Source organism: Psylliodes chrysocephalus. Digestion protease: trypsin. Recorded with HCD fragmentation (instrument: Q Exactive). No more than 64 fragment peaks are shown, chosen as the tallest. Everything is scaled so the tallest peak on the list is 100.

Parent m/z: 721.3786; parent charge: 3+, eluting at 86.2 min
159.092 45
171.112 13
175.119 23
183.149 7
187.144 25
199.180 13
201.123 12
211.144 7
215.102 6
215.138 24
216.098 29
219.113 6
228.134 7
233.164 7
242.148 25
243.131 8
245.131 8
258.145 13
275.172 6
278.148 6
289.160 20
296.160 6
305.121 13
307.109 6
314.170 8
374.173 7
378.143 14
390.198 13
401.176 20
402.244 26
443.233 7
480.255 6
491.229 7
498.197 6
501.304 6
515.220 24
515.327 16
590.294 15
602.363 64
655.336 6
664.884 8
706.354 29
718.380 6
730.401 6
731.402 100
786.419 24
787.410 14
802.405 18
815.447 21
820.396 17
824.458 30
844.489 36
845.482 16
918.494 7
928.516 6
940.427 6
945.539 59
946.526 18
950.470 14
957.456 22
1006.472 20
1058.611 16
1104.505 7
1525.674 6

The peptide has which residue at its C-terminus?
Residue: arginine (R).

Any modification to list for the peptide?
No, nothing to report.

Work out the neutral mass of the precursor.
In daltons, 2161.114, from (m/z − 1.00728) × 3.

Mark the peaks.
731.402: y6 | 602.363: y5 | 945.539: y8 | 844.489: y7 | 824.458: y14^2+ | 216.098: b2 | 402.244: y3 | 187.144: internal LT-CO | 215.138: internal LT | 515.220: b5 | 175.119: y1 | 957.456: b9 | 815.447: y14-H2O^2+ | 401.176: b4 | 289.160: y2 | 515.327: y4 | 1058.611: y9 | 590.294: internal PPTFF | 201.123: internal SI | 1104.505: b10 | 228.134: internal LN | 296.160: internal PPT | 940.427: b9-NH3 | 498.197: b5-NH3 | 928.516: y8-NH3 | 278.148: internal PPT-H2O

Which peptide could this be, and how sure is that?
NTNANPPTFFLTLESILNR, probability 0.99